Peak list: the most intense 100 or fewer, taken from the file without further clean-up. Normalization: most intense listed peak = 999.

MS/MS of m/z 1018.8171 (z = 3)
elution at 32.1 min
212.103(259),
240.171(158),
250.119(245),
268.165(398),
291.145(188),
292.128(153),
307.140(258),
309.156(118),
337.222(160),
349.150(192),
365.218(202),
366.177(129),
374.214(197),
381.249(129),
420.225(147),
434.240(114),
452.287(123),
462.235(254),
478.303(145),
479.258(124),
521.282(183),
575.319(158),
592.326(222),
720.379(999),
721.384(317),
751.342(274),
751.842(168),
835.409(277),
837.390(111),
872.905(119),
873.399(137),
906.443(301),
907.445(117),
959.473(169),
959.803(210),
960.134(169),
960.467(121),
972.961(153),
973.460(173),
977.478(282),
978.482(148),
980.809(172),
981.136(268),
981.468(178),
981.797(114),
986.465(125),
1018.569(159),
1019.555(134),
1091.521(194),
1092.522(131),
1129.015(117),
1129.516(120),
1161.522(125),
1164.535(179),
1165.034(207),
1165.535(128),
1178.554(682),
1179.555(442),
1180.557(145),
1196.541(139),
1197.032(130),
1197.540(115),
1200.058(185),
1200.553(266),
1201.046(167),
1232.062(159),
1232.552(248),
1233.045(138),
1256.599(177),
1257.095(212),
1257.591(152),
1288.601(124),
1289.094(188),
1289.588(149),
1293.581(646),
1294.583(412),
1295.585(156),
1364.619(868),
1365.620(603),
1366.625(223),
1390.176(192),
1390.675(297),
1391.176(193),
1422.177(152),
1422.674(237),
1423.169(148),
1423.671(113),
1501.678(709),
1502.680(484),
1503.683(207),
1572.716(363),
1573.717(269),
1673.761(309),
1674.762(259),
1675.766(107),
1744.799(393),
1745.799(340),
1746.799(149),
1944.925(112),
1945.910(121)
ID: NPPGILAAM(ox)NDSIATAHADSNAADQAFAQR [0.99]
Mods: oxidation on M9
Chemical formula: C127H200N40O46S
Monoisotopic mass: 3053.4261 Da
Matched intensity: 82%
Source protein: Myosin-3 (MYO3, P36006)
Residues: 475-504
Species: Saccharomyces cerevisiae
Fragment assignments:
  374.214 y3
  521.282 y4
  592.326 y5
  720.379 y6
  835.409 y7
  906.443 y8
  977.478 y9
  1091.521 y10
  1178.554 y11
  1293.581 y12
  1364.619 y13
  1501.678 y14
  751.342 y14²⁺
  1572.716 y15
  1673.761 y16
  837.390 y16²⁺
  1744.799 y17
  872.905 y17²⁺
  1944.925 y19
  972.961 y19²⁺
  1196.541 y23²⁺
  1288.601 y25²⁺
  1422.177 y28²⁺
  212.103 b2
  309.156 b3
  366.177 b4
  479.258 b5
  1232.062 b25²⁺
  959.473 y9-H2O
  1161.522 y11-NH3
  1164.535 y23-CH4SO²⁺
  1256.599 y25-CH4SO²⁺
  1390.176 y28-CH4SO²⁺
  291.145 b3-H2O
  292.128 b3-NH3
  349.150 b4-NH3
  462.235 b5-NH3
  575.319 b6-NH3
  268.165 internal PGI
  365.218 internal PPGI
  381.249 internal PGIL
  452.287 internal PGILA
  478.303 internal PPGIL
  721.384 y6 iso1
  751.842 y14²⁺ iso1
  873.399 y17²⁺ iso1
  907.445 y8 iso1
  973.460 y19²⁺ iso1
  978.482 y9 iso1
  1092.522 y10 iso1
  1165.034 y23-CH4SO²⁺ iso1
  1165.535 y23-CH4SO²⁺ iso2
  1179.555 y11 iso1
  1180.557 y11 iso2
  1197.032 y23²⁺ iso1
  1197.540 y23²⁺ iso2
  1257.095 y25-CH4SO²⁺ iso1
  1257.591 y25-CH4SO²⁺ iso2
  1289.094 y25²⁺ iso1
  1289.588 y25²⁺ iso2
  1294.583 y12 iso1
  1295.585 y12 iso2
  1365.620 y13 iso1
  1366.625 y13 iso2
  1390.675 y28-CH4SO²⁺ iso1
  1391.176 y28-CH4SO²⁺ iso2
  1422.674 y28²⁺ iso1
  1423.169 y28²⁺ iso2
  1423.671 y28²⁺ iso3
  1502.680 y14 iso1
  1503.683 y14 iso2
  1573.717 y15 iso1
  1674.762 y16 iso1
  1675.766 y16 iso2
  1745.799 y17 iso1
  1746.799 y17 iso2

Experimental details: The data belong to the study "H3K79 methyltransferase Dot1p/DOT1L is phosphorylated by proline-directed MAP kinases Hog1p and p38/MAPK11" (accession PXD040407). The sample was sourced from Saccharomyces cerevisiae. Experimental condition: material: purified Dot1p protein (gel band). Proteins were digested with trypsin. The experiment used Q Exactive HF as its mass spectrometer.